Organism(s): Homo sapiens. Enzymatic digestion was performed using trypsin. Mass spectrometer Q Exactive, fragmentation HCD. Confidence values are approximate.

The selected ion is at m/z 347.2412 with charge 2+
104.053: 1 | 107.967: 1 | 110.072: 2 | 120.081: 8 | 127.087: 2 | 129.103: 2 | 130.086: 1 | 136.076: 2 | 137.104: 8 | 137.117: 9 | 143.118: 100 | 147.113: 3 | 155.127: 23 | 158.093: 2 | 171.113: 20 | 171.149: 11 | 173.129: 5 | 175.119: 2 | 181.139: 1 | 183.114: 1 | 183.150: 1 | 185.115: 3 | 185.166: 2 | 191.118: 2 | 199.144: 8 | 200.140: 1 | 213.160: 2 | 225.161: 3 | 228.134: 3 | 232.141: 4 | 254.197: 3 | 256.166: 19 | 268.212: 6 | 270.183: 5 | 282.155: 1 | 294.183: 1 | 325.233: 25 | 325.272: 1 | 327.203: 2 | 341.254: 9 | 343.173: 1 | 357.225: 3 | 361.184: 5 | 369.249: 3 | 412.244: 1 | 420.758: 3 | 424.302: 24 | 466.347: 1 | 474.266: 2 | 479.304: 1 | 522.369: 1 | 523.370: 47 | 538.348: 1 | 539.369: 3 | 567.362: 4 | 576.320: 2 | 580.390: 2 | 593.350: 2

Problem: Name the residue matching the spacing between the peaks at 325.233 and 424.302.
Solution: The gap amounts to 99.069; the matching residue is valine (V) at residue mass 99.068.

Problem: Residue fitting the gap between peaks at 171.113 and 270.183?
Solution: gap=99.070; residue=valine (V); residue mass=99.068

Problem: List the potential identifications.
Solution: {"GIVVGIK(+8.01)": 0.98}

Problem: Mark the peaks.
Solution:
137.117  y1-H2O
143.118  a2
155.127  y1
171.113  b2
171.149  internal VV-CO
185.166  internal IV-CO
199.144  internal VV
213.160  internal IV
256.166  internal VVG
268.212  y2
270.183  b3
325.233  y3
341.254  a4
369.249  b4
424.302  y4
523.370  y5

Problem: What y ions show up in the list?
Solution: y1, y2, y3, y4 and y5.

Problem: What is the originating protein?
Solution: Fructose-bisphosphate aldolase C (ALDOC, P09972), residues 102 to 108; it is shared, with other genes numbering 1.

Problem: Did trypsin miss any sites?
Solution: No, none.

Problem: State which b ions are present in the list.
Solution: b2, b3 and b4.